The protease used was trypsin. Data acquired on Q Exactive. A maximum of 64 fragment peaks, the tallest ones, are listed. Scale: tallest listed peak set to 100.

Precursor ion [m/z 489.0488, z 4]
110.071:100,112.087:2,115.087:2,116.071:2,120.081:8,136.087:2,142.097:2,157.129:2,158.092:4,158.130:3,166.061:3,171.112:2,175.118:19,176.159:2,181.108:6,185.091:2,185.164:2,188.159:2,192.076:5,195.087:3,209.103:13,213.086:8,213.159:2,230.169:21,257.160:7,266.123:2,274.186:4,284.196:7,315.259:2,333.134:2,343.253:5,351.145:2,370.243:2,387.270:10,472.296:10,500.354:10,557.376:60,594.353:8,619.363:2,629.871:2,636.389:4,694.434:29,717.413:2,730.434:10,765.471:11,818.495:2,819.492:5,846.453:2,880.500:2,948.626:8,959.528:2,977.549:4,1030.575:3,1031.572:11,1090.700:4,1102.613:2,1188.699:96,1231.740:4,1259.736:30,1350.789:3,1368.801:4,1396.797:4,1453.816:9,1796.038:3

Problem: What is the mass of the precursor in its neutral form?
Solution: 1952.166 Da, found by subtracting 1.00728 from the m/z and multiplying the difference by 4.

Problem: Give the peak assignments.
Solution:
175.118,y1
274.186,y2
387.270,y3
500.354,y4
557.376,y5
694.434,y6
765.471,y7
880.500,y8
977.549,y9
343.253,b1
472.296,b2
619.363,b3
1188.699,b6
1259.736,b7
1396.797,b8
1453.816,b9
158.092,y1-NH3
257.160,y2-NH3
370.243,y3-NH3
315.259,a1
1231.740,a7
1368.801,a8
171.112,int(GL)
181.108,int(AH-CO)
185.091,int(PD-CO)
185.164,int(LV-CO)
195.087,int(HG)
209.103,int(AH)
213.086,int(PD)
213.159,int(LV)
266.123,int(AHG)
284.196,int(GLL)
717.413,int(FK(tmt)PD)
110.071,immonium H
112.087,immonium R-NH3
120.081,immonium F
230.169,cleaved tag

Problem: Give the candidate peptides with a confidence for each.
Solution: (tmt)-LEFK(tmt)PDAHGLLVR (prob. 99%)